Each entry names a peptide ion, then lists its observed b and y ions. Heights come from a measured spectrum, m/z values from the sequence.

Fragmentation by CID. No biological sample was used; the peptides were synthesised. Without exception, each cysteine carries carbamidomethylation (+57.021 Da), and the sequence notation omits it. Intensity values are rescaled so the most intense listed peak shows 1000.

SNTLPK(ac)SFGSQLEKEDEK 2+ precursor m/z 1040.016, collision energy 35
303.130[10] (b3+)
391.182[20] (y3+)
416.214[20] (b4+)
487.751[10] (b9++)
520.225[50] (y4+)
553.272[10] (y9++)
581.783[10] (y10++)
595.296[10] (b11++)
648.320[140] (y5+)
655.317[10] (y11++)
683.372[30] (b6+)
770.404[10] (b7+)
777.362[40] (y6+)
832.412[1000] (y14++)
888.954[220] (y15++)
890.447[60] (y7+)
902.442[20] (b16++)
917.473[30] (b8+)
939.478[180] (y16++)
966.963[30] (b17++)
974.494[20] (b9+)
996.500[170] (y17++)
1018.505[80] (y8+)
1061.526[20] (b10+)
1105.537[50] (y9+)
1162.559[210] (y10+)
1302.669[30] (b12+)
1309.627[100] (y11+)
1396.659[190] (y12+)
1431.711[40] (b13+)
1559.806[40] (b14+)
1566.765[40] (y13+)
1663.817[430] (y14+)
1688.849[50] (b15+)
1776.901[10] (y15+)
1803.876[130] (b16+)
1932.919[20] (b17+)

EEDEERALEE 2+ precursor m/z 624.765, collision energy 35
259.092[687] (b2+)
277.103[373] (y2+)
374.119[119] (b3+)
390.187[119] (y3+)
394.656[30] (b6++)
430.175[30] (b7++)
461.224[134] (y4+)
486.717[134] (b8++)
495.722[104] (y8++)
503.162[60] (b4+)
551.238[702] (b9++)
560.244[224] (y9++)
617.325[119] (y5+)
746.368[284] (y6+)
788.306[134] (b6+)
859.343[149] (b7+)
875.411[75] (y7+)
972.427[1000] (b8+)
990.437[284] (y8+)
1101.469[403] (b9+)
1119.480[15] (y9+)

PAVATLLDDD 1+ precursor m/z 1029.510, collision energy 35
339.203[80] (b4+)
440.250[120] (b5+)
477.183[50] (y4+)
553.334[450] (b6+)
590.267[50] (y5+)
666.419[500] (b7+)
691.314[150] (y6+)
762.352[140] (y7+)
781.445[950] (b8+)
861.420[140] (y8+)
896.472[1000] (b9+)
932.457[10] (y9+)

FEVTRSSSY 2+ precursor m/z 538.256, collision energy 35
182.081[100] (y1+)
269.113[130] (y2+)
277.118[630] (b2+)
356.145[20] (y3+)
376.187[100] (b3+)
400.201[40] (y7++)
443.177[50] (y4+)
447.719[60] (b8++)
477.234[40] (b4+)
599.278[90] (y5+)
633.336[110] (b5+)
700.326[390] (y6+)
720.367[60] (b6+)
799.394[1000] (y7+)
807.400[160] (b7+)
894.432[210] (b8+)
928.437[40] (y8+)

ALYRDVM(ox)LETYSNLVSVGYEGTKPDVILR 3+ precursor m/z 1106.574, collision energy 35
401.287[67] (y3+)
499.803[100] (y9++)
500.355[367] (y4+)
504.293[33] (b4+)
554.279[67] (b9++)
564.325[33] (y10++)
604.803[33] (b10++)
619.320[67] (b5+)
645.856[100] (y11++)
674.367[300] (y12++)
712.435[700] (y6+)
718.388[100] (b6+)
723.901[33] (y13++)
729.850[67] (b12++)
767.417[367] (y14++)
786.872[100] (b13++)
816.951[67] (y15++)
840.530[233] (y7+)
843.414[933] (b14++)
865.424[167] (b7+)
873.493[67] (y16++)
892.948[133] (b15++)
930.515[67] (y17++)
936.464[100] (b16++)
941.578[200] (y8+)
974.031[133] (y18++)
978.508[167] (b8+)
985.998[33] (b17++)
998.599[567] (y9+)
1014.509[133] (b18++)
1055.563[133] (y19++)
1096.041[100] (b19++)
1127.642[300] (y10+)
1160.562[67] (b20++)
1170.608[67] (y21++)
1189.073[100] (b21++)
1208.598[233] (b10+)
1227.150[100] (y22++)
1239.597[67] (b22++)
1290.705[200] (y11+)
1300.667[67] (y23++)
1347.727[1000] (y12+)
1350.202[233] (y24++)
1352.170[67] (b24++)
1371.661[233] (b11+)
1407.715[133] (y25++)
1409.684[167] (b25++)
1446.795[133] (y13+)
1458.693[133] (b12+)
1459.218[100] (b26++)
1515.760[67] (b27++)
1533.827[433] (y14+)
1572.736[167] (b13+)
1632.896[100] (y15+)
1685.820[100] (b14+)
1784.889[200] (b15+)
1871.921[33] (b16+)
1970.989[67] (b17+)

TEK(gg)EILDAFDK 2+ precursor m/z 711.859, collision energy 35
231.098[20] (b2+)
262.140[70] (y2+)
409.208[90] (y3+)
473.235[210] (b3+)
480.245[350] (y4+)
595.272[300] (y5+)
596.814[1000] (y9++)
602.278[80] (b4+)
661.335[60] (y10++)
821.440[260] (y7+)
828.446[140] (b6+)
943.473[110] (b7+)
950.483[380] (y8+)
1014.510[50] (b8+)
1161.579[60] (b9+)
1192.621[130] (y9+)
1276.606[50] (b10+)

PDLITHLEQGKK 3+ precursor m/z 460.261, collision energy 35
147.113[81] (y1+)
213.087[226] (b2+)
295.169[16] (y5++)
326.171[177] (b3+)
332.229[32] (y3+)
339.184[161] (b6++)
351.711[113] (y6++)
395.727[129] (b7++)
420.240[81] (y7++)
439.255[113] (b4+)
470.764[145] (y8++)
527.306[274] (y9++)
540.303[48] (b5+)
552.788[32] (b10++)
583.848[1000] (y10++)
589.330[145] (y5+)
616.835[436] (b11++)
641.362[887] (y11++)
677.362[97] (b6+)
702.414[161] (y6+)
790.446[32] (b7+)
919.488[32] (b8+)
940.521[32] (y8+)
1047.547[32] (b9+)
1104.568[48] (b10+)

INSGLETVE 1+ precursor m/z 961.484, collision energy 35
372.188[14] (b4+)
477.219[41] (y4+)
485.272[27] (b5+)
614.314[178] (b6+)
647.325[41] (y6+)
715.362[123] (b7+)
734.357[151] (y7+)
814.430[1000] (b8+)
848.400[27] (y8+)

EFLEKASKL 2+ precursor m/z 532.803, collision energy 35
260.197[190] (y2+)
273.684[10] (y5++)
277.118[330] (b2+)
338.205[60] (y6++)
347.229[150] (y3+)
390.202[90] (b3+)
394.747[280] (y7++)
403.208[20] (b7++)
418.266[330] (y4+)
467.256[1000] (b8++)
468.282[720] (y8++)
519.245[100] (b4+)
546.361[490] (y5+)
647.340[40] (b5+)
675.404[520] (y6+)
718.377[70] (b6+)
788.488[950] (y7+)
805.409[140] (b7+)
933.504[170] (b8+)
935.556[30] (y8+)

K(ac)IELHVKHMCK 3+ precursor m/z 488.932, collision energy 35
147.113[20] (y1+)
284.197[110] (b2+)
288.125[80] (y4++)
307.143[50] (y2+)
332.195[50] (b5++)
352.173[30] (y5++)
381.729[20] (b6++)
401.707[70] (y6++)
413.239[80] (b3+)
438.184[80] (y3+)
445.777[120] (b7++)
470.236[150] (y7++)
514.306[20] (b8++)
526.324[140] (b4+)
575.243[210] (y4+)
579.826[90] (b9++)
591.300[1000] (y9++)
647.842[140] (y10++)
659.842[200] (b10++)
663.382[90] (b5+)
703.338[80] (y5+)
762.451[90] (b6+)
802.406[50] (y6+)
890.546[30] (b7+)